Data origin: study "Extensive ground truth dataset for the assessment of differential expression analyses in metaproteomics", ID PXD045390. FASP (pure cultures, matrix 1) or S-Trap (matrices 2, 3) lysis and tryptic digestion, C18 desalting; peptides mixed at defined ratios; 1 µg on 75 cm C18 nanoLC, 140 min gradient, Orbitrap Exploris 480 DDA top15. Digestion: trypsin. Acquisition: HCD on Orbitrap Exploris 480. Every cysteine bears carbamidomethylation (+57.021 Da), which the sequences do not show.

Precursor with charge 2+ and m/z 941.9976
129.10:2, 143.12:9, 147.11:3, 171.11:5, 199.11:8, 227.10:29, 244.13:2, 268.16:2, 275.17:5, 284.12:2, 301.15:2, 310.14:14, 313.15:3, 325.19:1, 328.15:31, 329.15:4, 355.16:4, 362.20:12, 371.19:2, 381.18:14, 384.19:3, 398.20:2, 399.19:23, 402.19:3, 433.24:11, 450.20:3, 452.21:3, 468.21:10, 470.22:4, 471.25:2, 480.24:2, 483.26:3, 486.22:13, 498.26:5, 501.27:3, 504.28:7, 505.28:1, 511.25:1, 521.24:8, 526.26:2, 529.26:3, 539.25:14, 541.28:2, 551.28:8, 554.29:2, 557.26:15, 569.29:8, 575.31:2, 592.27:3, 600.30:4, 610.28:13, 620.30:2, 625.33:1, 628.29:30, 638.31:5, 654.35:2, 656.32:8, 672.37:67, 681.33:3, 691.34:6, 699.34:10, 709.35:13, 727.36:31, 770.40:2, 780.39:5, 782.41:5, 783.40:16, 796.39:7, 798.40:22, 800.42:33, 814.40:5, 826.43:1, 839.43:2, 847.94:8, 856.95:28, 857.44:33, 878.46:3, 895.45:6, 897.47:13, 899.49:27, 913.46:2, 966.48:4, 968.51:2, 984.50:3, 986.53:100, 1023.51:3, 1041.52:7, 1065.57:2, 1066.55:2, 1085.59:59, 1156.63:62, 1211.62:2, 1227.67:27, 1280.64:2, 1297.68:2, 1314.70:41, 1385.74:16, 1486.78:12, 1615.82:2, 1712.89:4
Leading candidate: AVPETASAAVSVQPAAASGAK, 0.99
Mods: none
Chemical formula: C80H135N23O29
Monoisotopic mass: 1881.9796 Da
Error: +0.6 ppm
Matched intensity: 80%
Observed mass: 1881.981 Da
Residues whose order the peaks leave open: A1-V2, G19-A20
Identified fragments: 129.10 (y1-H2O), 143.12 (a2), 147.11 (y1), 171.11 (b2), 199.11 (int(PE-CO)), 227.10 (int(PE)), 268.16 (b3), 275.17 (y3), 301.15 (int(ASAA)), 310.14 (int(PET-H2O)), 325.19 (int(VQP)), 328.15 (int(PET)), 362.20 (y4), 398.20 (int(PAAAS)), 399.19 (int(PETA)), 433.24 (y5), 480.24 (b5-H2O), 486.22 (int(PETAS)), 498.26 (b5), 504.28 (y6), 551.28 (b6-H2O), 557.26 (int(PETASA)), 569.29 (b6), 575.31 (y7), 638.31 (b7-H2O), 656.32 (b7), 672.37 (y8), 709.35 (b8-H2O), 727.36 (b8), 770.40 (a9), 780.39 (b9-H2O), 782.41 (y9-H2O), 783.40 (y9-NH3), 798.40 (b9), 800.42 (y9), 847.94 (y19-H2O(2+)), 856.95 (y19(2+)), 857.44 (y19(2+) 13C), 897.47 (b10), 899.49 (y10), 966.48 (b11-H2O), 968.51 (y11-H2O), 984.50 (b11), 986.53 (y11), 1085.59 (y12), 1156.63 (y13), 1211.62 (b13), 1227.67 (y14), 1297.68 (y15-NH3), 1314.70 (y15), 1385.74 (y16), 1486.78 (y17), 1615.82 (y18), 1712.89 (y19)